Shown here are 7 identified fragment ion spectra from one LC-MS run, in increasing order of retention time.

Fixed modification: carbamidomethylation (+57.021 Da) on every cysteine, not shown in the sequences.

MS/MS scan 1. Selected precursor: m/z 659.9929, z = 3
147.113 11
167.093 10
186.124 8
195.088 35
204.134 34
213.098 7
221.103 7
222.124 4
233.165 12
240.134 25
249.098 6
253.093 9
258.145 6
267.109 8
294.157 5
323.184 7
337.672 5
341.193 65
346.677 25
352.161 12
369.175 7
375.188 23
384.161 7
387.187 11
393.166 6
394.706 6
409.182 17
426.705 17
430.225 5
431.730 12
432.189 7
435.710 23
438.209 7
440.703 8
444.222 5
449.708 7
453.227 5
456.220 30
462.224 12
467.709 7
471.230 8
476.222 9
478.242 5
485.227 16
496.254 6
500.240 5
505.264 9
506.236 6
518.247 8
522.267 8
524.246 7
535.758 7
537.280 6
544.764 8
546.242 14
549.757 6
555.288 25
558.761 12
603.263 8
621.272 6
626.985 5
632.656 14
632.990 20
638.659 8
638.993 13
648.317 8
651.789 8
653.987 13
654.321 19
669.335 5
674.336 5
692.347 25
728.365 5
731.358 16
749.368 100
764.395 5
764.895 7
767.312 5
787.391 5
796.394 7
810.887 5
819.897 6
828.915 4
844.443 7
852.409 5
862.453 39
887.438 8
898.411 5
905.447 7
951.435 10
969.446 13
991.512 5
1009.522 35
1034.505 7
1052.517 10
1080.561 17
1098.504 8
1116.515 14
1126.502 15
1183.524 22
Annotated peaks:
147.113 y1
167.093 internal GH-CO
186.124 y2-H2O
195.088 internal GH
204.134 y2
240.134 b2-H2O
249.098 internal EH-H2O
253.093 internal DH
258.145 b2
267.109 internal EH
294.157 internal GHV
323.184 y3-H2O
337.672 y6-H2O++
341.193 y3
346.677 y6++
352.161 internal HVD
369.175 b3-H2O
375.188 y7++
384.161 b6-H2O++
387.187 b3
393.166 b6++
409.182 internal GHVD
431.730 y8++
438.209 y4-H2O
440.703 b7-H2O++
449.708 b7++
456.220 y4
476.222 b8-H2O++
485.227 b8++
496.254 y9-H2O++
505.264 y9++
506.236 b4-H2O
524.246 b4
537.280 y5-H2O
549.757 b9-H2O++
555.288 y5
558.761 b9++
638.659 p-CH4SO+++
638.993 p-CH4SO+++ iso1
653.987 p-H2O+++
654.321 p-NH3+++
674.336 y6-H2O
692.347 y6
731.358 y7-H2O
749.368 y7
764.395 y14-CH4SO++
764.895 y14-CH4SO++ iso1
767.312 b6-H2O
787.391 y14-H2O++
796.394 y14++
844.443 y8-H2O
852.409 y15-NH3++
862.453 y8
898.411 b7
905.447 b8-CH4SO
951.435 b8-H2O
969.446 b8
991.512 y9-H2O
1009.522 y9
1052.517 b9-CH4SO
1080.561 y10
1098.504 b9-H2O
1116.515 b9
Best hit: EKEHM[Oxidation]NLAFIGHVDHGK (very high, 99%)

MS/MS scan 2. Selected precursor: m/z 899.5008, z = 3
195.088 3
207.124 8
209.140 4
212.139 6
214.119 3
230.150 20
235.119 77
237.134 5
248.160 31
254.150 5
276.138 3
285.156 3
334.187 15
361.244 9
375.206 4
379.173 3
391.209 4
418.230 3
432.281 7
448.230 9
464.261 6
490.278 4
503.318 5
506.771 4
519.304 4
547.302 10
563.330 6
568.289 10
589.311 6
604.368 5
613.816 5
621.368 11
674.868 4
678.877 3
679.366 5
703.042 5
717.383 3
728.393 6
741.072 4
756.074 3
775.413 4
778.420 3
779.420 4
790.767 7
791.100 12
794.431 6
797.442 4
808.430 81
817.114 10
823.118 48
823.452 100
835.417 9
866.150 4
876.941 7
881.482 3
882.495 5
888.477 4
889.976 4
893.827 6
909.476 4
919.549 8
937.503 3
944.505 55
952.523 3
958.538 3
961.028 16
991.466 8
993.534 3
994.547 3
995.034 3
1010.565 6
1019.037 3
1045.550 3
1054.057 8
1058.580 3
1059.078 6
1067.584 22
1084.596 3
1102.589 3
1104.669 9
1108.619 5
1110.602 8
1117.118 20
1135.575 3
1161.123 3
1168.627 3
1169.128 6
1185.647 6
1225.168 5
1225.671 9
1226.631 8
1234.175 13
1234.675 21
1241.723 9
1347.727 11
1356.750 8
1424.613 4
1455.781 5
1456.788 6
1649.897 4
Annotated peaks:
212.139 b2-H2O
230.150 b2
248.160 y2
334.187 internal PHV
361.244 y3
432.281 y4
448.230 internal PHVN
464.261 b4
503.318 y5
547.302 internal PHVNV
563.330 b5
604.368 y6
621.368 y12++
678.877 y13++
728.393 b14++
790.767 y23+++
791.100 y23+++ iso1
823.118 y24+++
823.452 y24+++ iso1
893.827 p-NH3+++
919.549 y9
952.523 y19-NH3++
961.028 y19++
1010.565 y20++
1058.580 y21-H2O++
1059.078 y21-NH3++
1067.584 y21++
1104.669 y11
1117.118 y22++
1168.627 b23++
1169.128 b23++ iso1
1185.647 y23++
1225.168 b24++
1225.671 y24-NH3++
1234.175 y24++
1234.675 y24++ iso1
1241.723 y12
1356.750 y13
1455.781 b14
1456.788 b14 iso1
1649.897 y16
Best hit: TKPHVNVGTIGHVDHGKTTLTAAITK (very high, 99%)

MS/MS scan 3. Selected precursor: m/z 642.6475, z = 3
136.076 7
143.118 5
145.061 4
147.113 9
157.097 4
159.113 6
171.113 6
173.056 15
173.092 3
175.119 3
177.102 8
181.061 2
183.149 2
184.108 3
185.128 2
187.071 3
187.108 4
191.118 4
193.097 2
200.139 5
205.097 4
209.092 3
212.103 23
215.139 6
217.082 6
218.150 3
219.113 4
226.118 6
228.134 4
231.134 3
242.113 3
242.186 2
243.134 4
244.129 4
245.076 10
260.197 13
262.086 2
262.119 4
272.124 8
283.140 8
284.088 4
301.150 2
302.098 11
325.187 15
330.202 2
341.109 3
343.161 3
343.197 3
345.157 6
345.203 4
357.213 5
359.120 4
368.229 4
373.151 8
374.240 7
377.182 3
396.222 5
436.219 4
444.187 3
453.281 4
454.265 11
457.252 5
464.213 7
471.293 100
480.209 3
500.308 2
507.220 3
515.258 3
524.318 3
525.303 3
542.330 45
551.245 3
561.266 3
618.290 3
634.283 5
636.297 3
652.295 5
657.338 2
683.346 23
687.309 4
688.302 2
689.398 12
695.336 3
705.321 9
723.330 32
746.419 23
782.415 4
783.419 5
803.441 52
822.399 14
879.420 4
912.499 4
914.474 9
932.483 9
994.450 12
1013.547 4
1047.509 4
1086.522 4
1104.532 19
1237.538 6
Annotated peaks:
136.076 Y immonium
143.118 internal AV-CO
145.061 internal GD-CO
147.113 y1
157.097 internal VG
171.113 internal AV
173.056 internal GD
173.092 internal TA
177.102 internal GF-CO
184.108 internal PN-CO
187.071 internal EG
191.118 internal FA-CO
200.139 internal NL-CO
205.097 internal GF
212.103 internal PN
217.082 internal DE-CO
219.113 internal FA
226.118 b2-H2O
228.134 internal NL
242.186 y2-H2O
244.129 b2
245.076 internal DE
260.197 y2
262.119 internal GGF
272.124 internal VGD
283.140 b3-H2O
284.088 internal GDE-H2O
301.150 b3
302.098 internal GDE
325.187 internal PNL
343.161 internal AVGD
345.203 y6++
357.213 y3-NH3
359.120 internal GDEG
374.240 y3
396.222 internal APNL
436.219 a4
453.281 y4-H2O
454.265 y4-NH3
464.213 b4
471.293 y4
515.258 y10-H2O++
525.303 y5-NH3
542.330 y5
551.245 b5
634.283 b6-H2O
652.295 b6
689.398 y6
695.336 a7
705.321 b7-H2O
723.330 b7
746.419 y7
803.441 y8
822.399 b8
879.420 b9
914.474 y9-H2O
932.483 y9
994.450 b10
1047.509 y10
1086.522 y11-H2O
1104.532 y11
1237.538 b13
Best hit: DKGYSTAVGDEGGFAPNLK (very high, 99%)

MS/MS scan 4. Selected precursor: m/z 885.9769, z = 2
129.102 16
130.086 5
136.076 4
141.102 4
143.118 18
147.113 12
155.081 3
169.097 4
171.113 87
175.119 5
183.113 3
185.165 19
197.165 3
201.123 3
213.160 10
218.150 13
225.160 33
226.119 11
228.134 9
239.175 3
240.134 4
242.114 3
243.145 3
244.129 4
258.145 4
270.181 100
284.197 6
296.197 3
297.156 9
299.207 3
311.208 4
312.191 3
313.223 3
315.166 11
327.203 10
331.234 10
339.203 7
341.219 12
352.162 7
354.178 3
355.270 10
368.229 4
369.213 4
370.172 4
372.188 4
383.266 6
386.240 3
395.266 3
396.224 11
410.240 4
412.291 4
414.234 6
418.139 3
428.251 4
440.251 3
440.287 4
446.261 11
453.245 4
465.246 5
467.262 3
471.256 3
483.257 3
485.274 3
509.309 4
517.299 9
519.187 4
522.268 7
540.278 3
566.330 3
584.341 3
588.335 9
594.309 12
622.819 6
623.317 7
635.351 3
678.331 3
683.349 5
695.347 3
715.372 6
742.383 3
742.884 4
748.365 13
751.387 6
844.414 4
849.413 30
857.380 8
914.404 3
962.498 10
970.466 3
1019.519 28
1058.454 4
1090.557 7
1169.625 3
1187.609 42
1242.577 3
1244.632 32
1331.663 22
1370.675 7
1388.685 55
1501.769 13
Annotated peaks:
129.102 y1-H2O
130.086 y1-NH3
141.102 internal PA-CO
143.118 a2
147.113 y1
155.081 internal GP
169.097 internal PA
171.113 b2
185.165 internal VI-CO
201.123 y2-NH3
213.160 internal VI
218.150 y2
226.119 internal GPA
240.134 internal IGS-H2O
242.114 internal SGP
258.145 internal IGS
270.181 b3
284.197 internal AVI
313.223 y3-H2O
315.166 internal IGSG
331.234 y3
339.203 internal PAGL
341.219 internal AVIG
355.270 a4
383.266 b4
412.291 a5
418.139 internal CAAD
428.251 y4-H2O
440.251 internal PAGLT
440.287 b5
446.261 y4
509.309 b6-H2O
517.299 y5
566.330 b7-H2O
584.341 b7
588.335 y6
594.309 y12++
622.819 y13++
623.317 y13++ iso1
742.383 y16-H2O++
742.884 y16-H2O++ iso1
748.365 y7
751.387 y16++
849.413 y8
962.498 y9
1019.519 y10
1090.557 y11
1187.609 y12
1244.632 y13
1331.663 y14
1370.675 y15-H2O
1388.685 y15
1501.769 y16
Best hit: VAVIGSGPAGLTCAADLAK (very high, 99%)

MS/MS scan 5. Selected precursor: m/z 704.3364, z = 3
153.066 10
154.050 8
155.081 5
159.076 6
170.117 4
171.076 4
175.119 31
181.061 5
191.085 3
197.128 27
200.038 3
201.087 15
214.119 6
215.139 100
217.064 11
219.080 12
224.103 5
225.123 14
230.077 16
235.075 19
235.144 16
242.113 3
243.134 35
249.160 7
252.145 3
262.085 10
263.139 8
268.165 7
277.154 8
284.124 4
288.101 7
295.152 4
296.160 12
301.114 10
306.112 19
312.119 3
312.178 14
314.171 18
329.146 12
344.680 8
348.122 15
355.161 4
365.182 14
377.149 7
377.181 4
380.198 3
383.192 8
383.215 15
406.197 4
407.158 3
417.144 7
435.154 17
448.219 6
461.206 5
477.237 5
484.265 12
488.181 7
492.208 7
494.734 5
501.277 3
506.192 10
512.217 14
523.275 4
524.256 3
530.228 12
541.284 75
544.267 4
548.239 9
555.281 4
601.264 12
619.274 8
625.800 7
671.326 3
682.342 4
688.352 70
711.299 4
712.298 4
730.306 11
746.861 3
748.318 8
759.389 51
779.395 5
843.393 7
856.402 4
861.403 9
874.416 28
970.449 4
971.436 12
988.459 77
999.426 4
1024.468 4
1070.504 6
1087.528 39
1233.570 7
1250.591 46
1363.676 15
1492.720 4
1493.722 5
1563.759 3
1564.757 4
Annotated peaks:
159.076 internal AS
175.119 y1
191.085 internal M[Oxidation]A-CO
201.087 internal AE
214.119 internal VN
215.139 a2
217.064 internal SM[Oxidation]-H2O
219.080 internal M[Oxidation]A
225.123 b2-H2O
230.077 internal ND
235.075 internal SM[Oxidation]
235.144 internal YV-CO
243.134 b2
249.160 internal IY-CO
263.139 internal YV
277.154 internal IY
288.101 internal ASM[Oxidation]-H2O
295.152 y2-NH3
296.160 b3-H2O
301.114 internal NDA
306.112 internal ASM[Oxidation]
312.178 y2
314.171 b3
329.146 internal VND
344.680 y6++
348.122 internal M[Oxidation]AE
377.149 internal ASM[Oxidation]A
377.181 internal YVN
380.198 y7++
383.192 b4-H2O
383.215 y3
406.197 internal EIY
435.154 internal SM[Oxidation]AE
461.206 internal M[Oxidation]AEI
477.237 internal AEIY
484.265 y4
492.208 internal YVND
494.734 y9++
523.275 y5-H2O
524.256 y5-NH3
530.228 b5-H2O
541.284 y5
544.267 y10++
548.239 b5
555.281 b6-CH4SO
601.264 b6-H2O
619.274 b6
625.800 y11++
671.326 y6-NH3
682.342 y12++
688.352 y6
730.306 b7-H2O
746.861 y13++
748.318 b7
759.389 y7
843.393 b8-H2O
856.402 y8-H2O
861.403 b8
874.416 y8
970.449 y9-H2O
971.436 y9-NH3
988.459 y9
1024.468 b9
1070.504 y10-NH3
1087.528 y10
1233.570 y11-NH3
1250.591 y11
1363.676 y12
1492.720 y13
1493.722 y13 iso1
1563.759 y14
1564.757 y14 iso1
Best hit: ELASM[Oxidation]AEIYVNDAFGTAHR (very high, 99%)

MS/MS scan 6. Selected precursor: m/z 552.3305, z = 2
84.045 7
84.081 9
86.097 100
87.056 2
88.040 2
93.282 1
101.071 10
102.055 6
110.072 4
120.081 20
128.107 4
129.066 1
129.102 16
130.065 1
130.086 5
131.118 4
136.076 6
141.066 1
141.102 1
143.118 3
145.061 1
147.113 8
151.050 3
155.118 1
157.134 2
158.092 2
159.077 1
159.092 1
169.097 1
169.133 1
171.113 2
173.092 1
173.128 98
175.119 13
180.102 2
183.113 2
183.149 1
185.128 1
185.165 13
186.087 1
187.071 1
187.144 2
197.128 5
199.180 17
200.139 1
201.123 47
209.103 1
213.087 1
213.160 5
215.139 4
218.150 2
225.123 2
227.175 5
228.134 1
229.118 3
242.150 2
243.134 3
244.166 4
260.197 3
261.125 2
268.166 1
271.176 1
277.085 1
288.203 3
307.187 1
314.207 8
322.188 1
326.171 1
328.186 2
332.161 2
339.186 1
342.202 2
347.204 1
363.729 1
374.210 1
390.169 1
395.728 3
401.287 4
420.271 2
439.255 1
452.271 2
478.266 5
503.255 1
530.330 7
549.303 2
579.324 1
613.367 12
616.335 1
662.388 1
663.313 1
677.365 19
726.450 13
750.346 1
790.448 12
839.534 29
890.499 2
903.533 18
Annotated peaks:
84.045 E-H2O immonium
86.097 L/I immonium
102.055 E immonium
158.092 y1-NH3
173.128 a2
175.119 y1
183.113 b2-H2O
185.165 internal VL-CO
199.180 internal LI-CO
201.123 b2
213.160 internal VL
215.139 internal EL-CO
225.123 internal EL-H2O
227.175 internal LI
243.134 internal EL
261.125 internal IM[Oxidation]
271.176 y2-NH3
277.085 internal M[Oxidation]E
288.203 y2
307.187 y5-CH4SO++
314.207 b3
339.186 y5++
363.729 y6-CH4SO++
374.210 internal LIM[Oxidation]
390.169 internal IM[Oxidation]E
395.728 y6++
401.287 y3
420.271 y7-CH4SO++
452.271 y7++
503.255 internal LIM[Oxidation]E
530.330 y4
613.367 y5-CH4SO
677.365 y5
726.450 y6-CH4SO
790.448 y6
839.534 y7-CH4SO
903.533 y7
Best hit: TVLIM[Oxidation]ELIR (very high, 99%)

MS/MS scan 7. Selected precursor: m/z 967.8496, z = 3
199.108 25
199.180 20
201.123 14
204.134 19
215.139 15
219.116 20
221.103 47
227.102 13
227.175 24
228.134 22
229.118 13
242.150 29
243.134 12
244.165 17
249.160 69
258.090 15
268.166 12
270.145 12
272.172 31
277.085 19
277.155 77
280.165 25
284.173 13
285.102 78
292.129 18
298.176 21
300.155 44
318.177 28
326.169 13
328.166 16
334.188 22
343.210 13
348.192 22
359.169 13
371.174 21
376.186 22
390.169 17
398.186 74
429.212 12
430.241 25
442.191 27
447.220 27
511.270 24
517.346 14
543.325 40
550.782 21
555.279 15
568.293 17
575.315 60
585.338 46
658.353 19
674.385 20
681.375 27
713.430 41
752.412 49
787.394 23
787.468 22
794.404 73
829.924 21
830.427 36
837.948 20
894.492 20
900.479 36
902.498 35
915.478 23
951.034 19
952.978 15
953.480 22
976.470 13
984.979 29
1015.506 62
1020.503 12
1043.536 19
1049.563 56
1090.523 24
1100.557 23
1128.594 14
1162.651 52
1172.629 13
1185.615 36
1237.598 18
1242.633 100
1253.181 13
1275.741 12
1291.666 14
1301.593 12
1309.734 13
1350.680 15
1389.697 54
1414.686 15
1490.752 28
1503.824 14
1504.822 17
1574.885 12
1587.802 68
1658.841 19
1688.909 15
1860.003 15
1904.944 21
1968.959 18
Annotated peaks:
204.134 y2
221.103 b2-CH4SO
242.150 internal GLA
285.102 b2
318.177 y3
334.188 b3-CH4SO
348.192 internal LAY
376.186 internal LFD
398.186 b3
429.212 y4-H2O
447.220 y4
511.270 b4
550.782 b10++
568.293 b5
575.315 y5
674.385 y6
681.375 b6
752.412 b7
787.468 y7
902.498 y8
915.478 b8
1043.536 b9
1049.563 y9
1100.557 b10
1162.651 y10
1275.741 y11
1503.824 y13
1504.822 y13 iso1
1688.909 y15
Best hit: M[Oxidation]HLLGLAYQGLNANNLLFDLVKENGK (very high, 99%)

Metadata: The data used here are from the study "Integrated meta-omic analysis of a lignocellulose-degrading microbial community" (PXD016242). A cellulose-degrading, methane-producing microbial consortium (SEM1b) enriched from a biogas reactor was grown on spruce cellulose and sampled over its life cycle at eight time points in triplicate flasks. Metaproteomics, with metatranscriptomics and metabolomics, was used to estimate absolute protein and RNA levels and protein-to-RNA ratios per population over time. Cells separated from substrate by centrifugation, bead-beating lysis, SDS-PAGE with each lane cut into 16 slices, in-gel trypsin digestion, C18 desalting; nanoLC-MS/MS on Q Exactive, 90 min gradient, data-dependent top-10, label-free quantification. Conditions of this sample: organism: SEM1b microbial consortium (Ruminiclostridium thermocellum, Coprothermobacter proteolyticus, Methanothermobacter thermautotrophicus and others); material: cells from culture; medium: spruce cellulose medium; time: 23 h. Protein cleavage by trypsin. The instrument in this experiment was Q Exactive; ions were fragmented by HCD.